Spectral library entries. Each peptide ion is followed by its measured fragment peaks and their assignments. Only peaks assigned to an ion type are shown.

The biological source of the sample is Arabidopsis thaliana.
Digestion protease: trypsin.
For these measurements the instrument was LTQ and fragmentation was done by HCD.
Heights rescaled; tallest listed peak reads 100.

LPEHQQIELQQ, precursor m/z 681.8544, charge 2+
101.071	50	immonium Q
110.072	30	immonium H
130.050	50	y1-NH3
147.077	100	y1
257.124	53	y2-H2O
258.108	67	y2-NH3
275.134	25	y2
367.187	15	b6++
371.191	19	y3-NH3
488.249	39	b8++
733.364	34	b6
846.447	27	b7
975.487	56	b8
1088.574	29	b9
Match confidence: very high